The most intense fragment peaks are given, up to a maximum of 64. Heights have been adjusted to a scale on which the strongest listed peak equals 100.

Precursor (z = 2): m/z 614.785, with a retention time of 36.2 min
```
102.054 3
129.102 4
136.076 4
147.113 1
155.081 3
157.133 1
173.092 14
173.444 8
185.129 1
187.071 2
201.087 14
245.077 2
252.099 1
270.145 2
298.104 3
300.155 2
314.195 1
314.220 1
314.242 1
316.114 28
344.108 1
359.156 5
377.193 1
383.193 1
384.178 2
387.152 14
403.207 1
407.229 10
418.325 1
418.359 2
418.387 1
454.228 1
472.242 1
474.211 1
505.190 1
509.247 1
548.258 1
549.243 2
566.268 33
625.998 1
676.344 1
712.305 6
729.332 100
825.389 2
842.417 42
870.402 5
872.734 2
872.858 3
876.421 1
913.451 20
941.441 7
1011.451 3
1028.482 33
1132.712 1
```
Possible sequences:
1. AEDAIYGRNGY (confidence 0.99)
PTMs: none; Calculated monoisotopic mass: 1227.5520 Da; Matched intensity: 83%; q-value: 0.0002; Source protein: Serine/arginine-rich splicing factor 9 (SRSF9, Q13242); Position in protein: 65-75; Taxon: Homo sapiens; Measured neutral mass: 1227.555 Da; Order not fixed by the main ion series: A1-E2, N9-Y11
Matched peaks:
102.054 → Imm-E
136.076 → Imm-Y
157.133 → int. AI-CO
173.092 → a(2)
185.129 → int. AI
187.071 → int. DA
201.087 → b(2)
245.077 → int. ED
298.104 → b(3)-H2O
300.155 → int. DAI
316.114 → b(3)
359.156 → a(4)
377.193 → int. YGR
387.152 → b(4)
509.247 → y(4)
549.243 → y(5)-NH3
566.268 → y(5)
712.305 → y(6)-NH3
729.332 → y(6)
825.389 → y(7)-NH3
842.417 → y(7)
876.421 → b(8)
913.451 → y(8)
1011.451 → y(9)-NH3
1028.482 → y(9)

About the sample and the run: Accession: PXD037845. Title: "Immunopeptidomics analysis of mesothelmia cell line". Biological source: Homo sapiens. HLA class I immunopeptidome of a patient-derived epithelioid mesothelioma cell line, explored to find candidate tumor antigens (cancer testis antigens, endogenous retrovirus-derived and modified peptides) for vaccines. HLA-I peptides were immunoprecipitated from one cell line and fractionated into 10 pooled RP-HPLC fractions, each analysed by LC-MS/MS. The workflow contained no protease digestion step. The data come from Orbitrap Fusion.